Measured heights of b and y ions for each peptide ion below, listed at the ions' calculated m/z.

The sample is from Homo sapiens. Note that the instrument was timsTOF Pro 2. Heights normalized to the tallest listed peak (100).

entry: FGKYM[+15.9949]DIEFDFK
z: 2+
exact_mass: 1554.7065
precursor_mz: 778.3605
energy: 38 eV
mz: [556.277,643.291,685.319,758.318,798.403,871.402,913.430,1000.444,1147.513,1409.608]
intensity: [44,70,74,73,36,77,73,100,56,48]
annotation: ["y(4)","b(5)","y(5)","b(6)","y(6)","b(7)","y(7)","b(8)","b(9)","b(11)"]

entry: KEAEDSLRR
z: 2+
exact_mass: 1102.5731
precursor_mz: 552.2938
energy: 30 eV
mz: [329.182,458.225,531.336,573.251,646.363,773.368,846.443,929.469,975.485]
intensity: [48,40,51,28,100,26,19,32,53]
annotation: ["b(3)","b(4)","y(4)","b(5)","y(5)","b(7)","y(7)","b(8)","y(8)"]

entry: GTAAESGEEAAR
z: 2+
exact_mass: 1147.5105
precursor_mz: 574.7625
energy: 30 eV
mz: [574.247,575.278,632.300,719.332,848.374,919.412]
intensity: [90,77,54,47,100,49]
annotation: ["b(7)","y(5)","y(6)","y(7)","y(8)","y(9)"]

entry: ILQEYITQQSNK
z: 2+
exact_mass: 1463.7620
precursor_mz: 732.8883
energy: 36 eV
mz: [348.188,355.234,476.246,484.277,604.305,647.340,705.353,760.424,818.437,861.472,1117.589,1238.601,1351.685]
intensity: [86,61,49,100,51,86,61,68,45,61,66,29,93]
annotation: ["y(3)","b(3)","y(4)","b(4)","y(5)","b(5)","y(6)","b(6)","y(7)","b(7)","b(9)","y(10)","y(11)"]

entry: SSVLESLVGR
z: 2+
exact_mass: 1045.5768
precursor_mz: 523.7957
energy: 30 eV
mz: [274.140,331.209,387.224,444.293,516.266,531.325,660.367,773.452,872.520,959.552]
intensity: [19,40,34,39,35,36,67,100,26,20]
annotation: ["b(3)","y(3)","b(4)","y(4)","b(5)","y(5)","y(6)","y(7)","y(8)","y(9)"]

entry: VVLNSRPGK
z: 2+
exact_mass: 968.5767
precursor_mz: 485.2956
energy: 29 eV
mz: [301.187,513.303,544.320,658.363,669.404,771.447,823.478,870.516]
intensity: [36,30,36,100,36,72,22,33]
annotation: ["y(3)","b(5)","y(5)","y(6)","b(6)","y(7)","b(8)","y(8)"]

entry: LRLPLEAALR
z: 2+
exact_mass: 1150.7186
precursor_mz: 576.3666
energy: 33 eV
mz: [430.277,559.320,672.404,722.456,769.457,793.493,864.530,882.541]
intensity: [100,63,83,71,64,67,67,53]
annotation: ["y(4)","y(5)","y(6)","b(6)","y(7)","b(7)","b(8)","y(8)"]

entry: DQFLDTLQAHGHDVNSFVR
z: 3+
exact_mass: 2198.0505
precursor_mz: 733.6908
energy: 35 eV
mz: [244.093,391.161,504.245,584.286,619.272,619.805,622.331,683.834,720.320,721.399,790.900,836.426,848.414,904.956,961.463,973.485,978.490,1030.506,1167.565]
intensity: [96,35,20,45,35,47,28,30,29,32,21,40,51,84,25,31,100,23,47]
annotation: ["b(2)","b(3)","b(4)","y(10)++","b(5)","y(11)++","y(5)","y(12)++","b(6)","y(6)","y(14)++","y(7)","y(15)++","y(16)++","b(8)","y(8)","y(17)++","y(9)","y(10)"]

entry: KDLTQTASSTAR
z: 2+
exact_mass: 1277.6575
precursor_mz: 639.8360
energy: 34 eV
mz: [244.129,347.204,434.236,458.261,521.268,586.320,592.305,687.367,693.353,758.404,821.411,845.436,922.459,932.468,1035.543,1104.553,1150.570]
intensity: [18,31,70,44,95,49,100,32,44,50,56,44,40,39,71,36,39]
annotation: ["b(2)","y(3)","y(4)","b(4)","y(5)","b(5)","y(6)","b(6)","y(7)","b(7)","y(8)","b(8)","y(9)","b(9)","y(10)","b(11)","y(11)"]

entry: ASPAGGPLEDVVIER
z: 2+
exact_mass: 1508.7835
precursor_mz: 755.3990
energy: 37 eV
mz: [304.162,384.188,417.246,441.209,516.314,615.382,730.409,780.389,859.452,994.484,1069.589,1093.552,1126.610,1183.632,1206.636,1254.669,1351.722]
intensity: [35,35,38,100,69,52,48,27,29,39,61,40,72,53,35,47,46]
annotation: ["y(2)","b(5)","y(3)","b(6)","y(4)","y(5)","y(6)","b(9)","y(7)","b(11)","y(9)","b(12)","y(10)","y(11)","b(13)","y(12)","y(13)"]

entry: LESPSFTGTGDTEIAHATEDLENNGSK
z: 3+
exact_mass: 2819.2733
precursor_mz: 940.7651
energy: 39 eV
mz: [243.134,657.800,661.319,762.367,920.436,1029.964,1030.458,1080.488,1154.022,1177.533,1197.538,1246.065,1289.581]
intensity: [68,47,100,22,11,52,53,41,60,37,51,24,64]
annotation: ["b(2)","y(12)++","b(6)","b(7)","b(9)","y(20)++","b(20)++","y(21)++","y(22)++","y(11)","y(23)++","y(24)++","y(25)++"]

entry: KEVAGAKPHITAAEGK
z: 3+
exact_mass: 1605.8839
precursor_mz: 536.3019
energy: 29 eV
mz: [333.177,357.213,404.214,428.250,459.761,462.251,475.251,485.272,566.827,576.299,590.328,625.846,637.864,675.380,684.404,689.383,702.386,730.896,739.902,781.457,826.442,923.495,1031.600,1122.627,1179.648]
intensity: [32,54,64,54,48,25,93,31,85,57,100,87,72,69,57,85,59,61,97,37,52,39,65,56,76]
annotation: ["y(3)","b(3)","y(4)","b(4)","b(9)++","y(9)++","y(5)","b(5)","b(11)++","y(6)","y(12)++","y(13)++","b(13)++","y(14)++","b(7)","y(7)","b(14)++","b(15)++","y(15)++","b(8)","y(8)","y(9)","b(10)","y(11)","y(12)"]

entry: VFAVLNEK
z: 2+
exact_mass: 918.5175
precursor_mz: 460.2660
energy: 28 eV
mz: [318.181,390.198,503.282,602.351,673.388,820.456]
intensity: [100,54,28,34,47,37]
annotation: ["b(3)","y(3)","y(4)","y(5)","y(6)","y(7)"]